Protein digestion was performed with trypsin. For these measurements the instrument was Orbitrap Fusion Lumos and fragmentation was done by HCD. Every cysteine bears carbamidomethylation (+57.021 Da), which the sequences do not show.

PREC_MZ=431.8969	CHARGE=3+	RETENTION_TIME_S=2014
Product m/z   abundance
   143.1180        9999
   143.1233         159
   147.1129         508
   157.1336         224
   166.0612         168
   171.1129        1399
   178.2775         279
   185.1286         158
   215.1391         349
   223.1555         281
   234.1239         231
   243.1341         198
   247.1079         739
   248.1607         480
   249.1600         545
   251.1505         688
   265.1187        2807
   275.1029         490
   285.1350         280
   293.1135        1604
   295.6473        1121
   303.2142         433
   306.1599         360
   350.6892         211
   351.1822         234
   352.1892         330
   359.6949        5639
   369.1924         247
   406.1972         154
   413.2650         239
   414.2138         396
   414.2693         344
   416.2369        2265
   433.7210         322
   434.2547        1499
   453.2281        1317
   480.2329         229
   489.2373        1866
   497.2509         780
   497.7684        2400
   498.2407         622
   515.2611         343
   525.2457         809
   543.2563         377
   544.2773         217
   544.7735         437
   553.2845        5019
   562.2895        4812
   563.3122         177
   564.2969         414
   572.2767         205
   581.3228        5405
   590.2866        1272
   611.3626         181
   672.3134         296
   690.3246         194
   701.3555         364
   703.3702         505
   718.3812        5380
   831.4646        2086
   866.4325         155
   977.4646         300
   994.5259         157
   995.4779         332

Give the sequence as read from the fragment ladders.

Precursor m/z 431.8969, charge 3+, neutral mass 1292.669 Da.

Starting from water plus a proton (19.018), the y series reads from the C-terminus:
y1 147.1129: +128.0951 = K
y2 303.2142: +156.1013 = R
y3 434.2547: +131.0405 = M
y4 581.3228: +147.0681 = F
y5 718.3812: +137.0584 = H
y6 831.4646: +113.0834 = L/I
y7 994.5259: +163.0613 = Y
Between the last y ion and the whole peptide (MH+): 299.15 = a gap, perhaps L/I + W

The steps fix {299.15}YLHFMRK, where a mass stands for residues that they leave open. Read L as L or I.

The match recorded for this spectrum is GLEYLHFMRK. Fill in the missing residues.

299.15 Da is GLE, whose residues add up to 299.148.
Calculated mass 1292.670 Da; observed 1292.669 Da.

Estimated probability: 0.99
Fragment assignments:
147.11,y1
303.21,y2
434.25,y3
581.32,y4
718.38,y5
359.69,y5++
831.46,y6
416.24,y6++
994.53,y7
497.77,y7++
562.29,y8++
171.11,b2
563.31,y4-H2O
564.30,y4-NH3
701.36,y5-NH3
351.18,y5-NH3++
553.28,y8-H2O++
143.12,a2
215.14,int. LE-CO
223.16,int. LH-CO
243.13,int. LE
251.15,int. LH
265.12,int. EY-CO
275.10,int. EY-H2O
285.14,int. HF
293.11,int. EY
406.20,int. LEY
414.21,int. YLH
543.26,int. EYLH
572.28,int. HFMR